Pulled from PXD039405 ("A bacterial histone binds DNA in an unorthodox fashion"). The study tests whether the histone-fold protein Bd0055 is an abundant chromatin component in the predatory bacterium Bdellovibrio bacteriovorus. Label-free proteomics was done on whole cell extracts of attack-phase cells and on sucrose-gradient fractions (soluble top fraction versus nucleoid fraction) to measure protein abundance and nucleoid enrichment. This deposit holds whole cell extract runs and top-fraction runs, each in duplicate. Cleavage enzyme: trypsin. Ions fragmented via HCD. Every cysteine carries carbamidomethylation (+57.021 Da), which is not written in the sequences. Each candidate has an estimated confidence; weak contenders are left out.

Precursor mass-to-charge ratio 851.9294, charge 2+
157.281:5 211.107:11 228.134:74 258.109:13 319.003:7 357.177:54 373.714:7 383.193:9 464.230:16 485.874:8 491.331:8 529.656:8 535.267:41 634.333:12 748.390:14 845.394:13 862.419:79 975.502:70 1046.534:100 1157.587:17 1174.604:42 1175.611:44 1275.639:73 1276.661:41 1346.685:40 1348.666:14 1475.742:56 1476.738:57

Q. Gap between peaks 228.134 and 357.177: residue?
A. The observed gap, 129.043, agrees with the residue mass of glutamate (E), 129.043.

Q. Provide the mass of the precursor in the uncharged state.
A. The neutral mass is 1701.844 Da, from (m/z − 1.00728) × 2.

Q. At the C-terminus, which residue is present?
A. It is arginine (R).

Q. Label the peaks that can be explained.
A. 1046.534: y(10), 862.419: y(8), 228.134: b(2), 1275.639: y(12), 975.502: y(9), 1476.738: y(14) M+1, 1475.742: y(14), 357.177: b(3), 1175.611: y(11) M+1, 1174.604: y(11), 535.267: y(5), 1346.685: y(13), 1157.587: y(11)-NH3, 464.230: y(4), 748.390: y(7), 258.109: int(QE), 845.394: y(8)-NH3, 634.333: y(6), 211.107: b(2)-NH3

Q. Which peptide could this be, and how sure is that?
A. VQEATQAINNVAGTMR, probability 99%

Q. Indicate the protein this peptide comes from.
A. Uncharacterized protein (B9G79_15745, A0A1Z3NBU3, Bdellovibrio bacteriovorus), residues 272 to 287.

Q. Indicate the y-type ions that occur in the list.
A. y4, y5, y6, y7, y8, y9, y10, y11, y12, y13 and y14.

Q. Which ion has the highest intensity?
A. Identity of m/z 1046.534: y(10) - the last 10 residues (AINNVAGTMR), charge 1+.